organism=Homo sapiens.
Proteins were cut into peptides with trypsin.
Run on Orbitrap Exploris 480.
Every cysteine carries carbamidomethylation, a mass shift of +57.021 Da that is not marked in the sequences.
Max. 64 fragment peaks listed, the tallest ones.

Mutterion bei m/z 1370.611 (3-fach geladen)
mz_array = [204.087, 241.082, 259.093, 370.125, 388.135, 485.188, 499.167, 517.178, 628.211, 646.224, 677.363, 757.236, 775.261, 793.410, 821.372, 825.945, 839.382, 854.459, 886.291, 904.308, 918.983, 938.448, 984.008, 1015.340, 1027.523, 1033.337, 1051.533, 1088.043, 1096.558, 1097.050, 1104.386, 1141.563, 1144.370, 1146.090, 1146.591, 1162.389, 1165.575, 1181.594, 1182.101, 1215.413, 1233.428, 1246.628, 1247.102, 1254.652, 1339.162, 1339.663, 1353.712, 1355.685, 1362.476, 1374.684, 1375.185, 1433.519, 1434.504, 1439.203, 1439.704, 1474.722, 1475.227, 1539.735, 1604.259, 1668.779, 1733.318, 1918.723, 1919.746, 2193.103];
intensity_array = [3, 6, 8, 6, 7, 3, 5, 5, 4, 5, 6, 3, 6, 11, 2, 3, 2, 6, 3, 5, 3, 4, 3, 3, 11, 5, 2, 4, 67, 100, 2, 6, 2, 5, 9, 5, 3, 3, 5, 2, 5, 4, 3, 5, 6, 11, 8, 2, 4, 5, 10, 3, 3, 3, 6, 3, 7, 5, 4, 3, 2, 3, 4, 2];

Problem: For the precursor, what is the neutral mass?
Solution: The value is 4108.811 Da, the product of (m/z − 1.00728) and 3.

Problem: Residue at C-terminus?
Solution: Glutamate, E.

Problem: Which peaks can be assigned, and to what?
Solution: 793.410 y7+, 1027.523 y9+ +PH, 1141.563 y10+ +N, 1254.652 y11+ +L, 1353.712 y12+ +V, 677.363 y12++, 825.945 y15++ +PTV, 854.459 y16++ +G, 918.983 y17++ +E, 1096.558 y20++ +PEE, 1146.090 y21++ +V, 1181.594 y22++ +A, 1339.162 y25++ +GEE, 1374.684 y26++ +A, 1439.203 y27++ +E, 1474.722 y28++ +A, 259.093 b2+ +EE, 388.135 b3+ +E, 517.178 b4+ +E, 646.224 b5+ +E, 775.261 b6+ +E, 904.308 b7+ +E, 1033.337 b8+ +E, 1162.389 b9+ +E, 1233.428 b10+ +A, 1362.476 b11+ +E, 1433.519 b12+ +A, 1918.723 b17+, 1088.043 y20-NH3++, 241.082 b2-H2O+, 370.125 b3-H2O+, 499.167 b4-H2O+, 628.211 b5-H2O+, 886.291 b7-H2O+, 1015.340 b8-H2O+, 1144.370 b9-H2O+, 1215.413 b10-H2O+, 485.188 int PEEE, 1097.050 y20++ isotope, 1146.591 y21++ isotope, 1182.101 y22++ isotope, 1339.663 y25++ isotope, 1375.185 y26++ isotope, 1439.704 y27++ isotope, 1475.227 y28++ isotope

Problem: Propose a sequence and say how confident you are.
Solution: EEEEEEEEEAEAGEEAVPEEEGPTVVLNPHPSLGYKE, 0.99

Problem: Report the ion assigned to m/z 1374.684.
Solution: m/z 1374.684 = y26++; the last 26 residues (AGEEAVPEEEGPTVVLNPHPSLGYKE), charge 2+.

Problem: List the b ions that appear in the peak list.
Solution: b2, b3, b4, b5, b6, b7, b8, b9, b10, b11, b12 and b17.

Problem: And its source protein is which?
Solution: Chromogranin-A (CHGA, P10645), residues 228 to 264.

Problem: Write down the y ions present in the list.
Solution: y7, y9, y10, y11, y12, y15, y16, y17, y20, y21, y22, y25, y26, y27 and y28.